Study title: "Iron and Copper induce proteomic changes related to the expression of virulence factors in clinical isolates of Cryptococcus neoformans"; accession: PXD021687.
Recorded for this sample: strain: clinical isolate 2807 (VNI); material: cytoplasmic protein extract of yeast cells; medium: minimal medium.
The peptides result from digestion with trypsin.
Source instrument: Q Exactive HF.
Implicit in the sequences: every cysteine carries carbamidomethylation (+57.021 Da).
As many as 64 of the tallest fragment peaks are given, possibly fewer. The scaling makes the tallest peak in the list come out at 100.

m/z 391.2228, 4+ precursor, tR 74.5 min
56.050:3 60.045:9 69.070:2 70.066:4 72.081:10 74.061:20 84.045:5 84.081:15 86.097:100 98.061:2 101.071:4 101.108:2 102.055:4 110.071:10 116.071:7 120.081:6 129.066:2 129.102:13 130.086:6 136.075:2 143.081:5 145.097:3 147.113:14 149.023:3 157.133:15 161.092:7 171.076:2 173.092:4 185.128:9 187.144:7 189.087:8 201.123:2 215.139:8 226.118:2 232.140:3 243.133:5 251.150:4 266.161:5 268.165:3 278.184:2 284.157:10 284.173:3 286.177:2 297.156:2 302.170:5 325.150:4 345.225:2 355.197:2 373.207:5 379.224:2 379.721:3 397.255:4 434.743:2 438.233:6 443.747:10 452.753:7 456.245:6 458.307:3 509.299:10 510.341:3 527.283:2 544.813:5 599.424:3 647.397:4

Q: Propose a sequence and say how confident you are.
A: STIATALEQHLLHK (99%)

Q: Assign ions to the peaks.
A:
86.097,immonium L/I
74.061,y1++
157.133,internal-IA-CO
84.081,immonium K-NH3
147.113,y1
129.102,y1-H2O
284.157,b3-H2O
110.071,immonium H
509.299,y8++
443.747,y7-H2O++
60.045,a1
185.128,internal-IA
215.139,internal-TI
189.087,b2
187.144,internal-TI-CO
161.092,a2
452.753,y7++
456.245,b5-H2O
130.086,y1-NH3
302.170,b3
243.133,internal-LE
373.207,b4
266.161,y2-H2O
84.045,immonium E-H2O
544.813,y9++
397.255,y3
101.071,immonium Q
173.092,internal-AT
647.397,y5
102.055,immonium E
251.150,internal-HL
510.341,y4
268.165,internal-TIA-H2O
145.097,internal-AT-CO
284.173,y2
379.721,y6-NH3++
527.283,b6-H2O
171.076,b2-H2O
101.108,immonium K
355.197,b4-H2O
286.177,internal-TIA

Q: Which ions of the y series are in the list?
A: y1, y2, y3, y4, y5, y7, y8 and y9.

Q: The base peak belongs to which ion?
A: You are looking at immonium L/I at m/z 86.097, which corresponds to the immonium ion of leucine or isoleucine.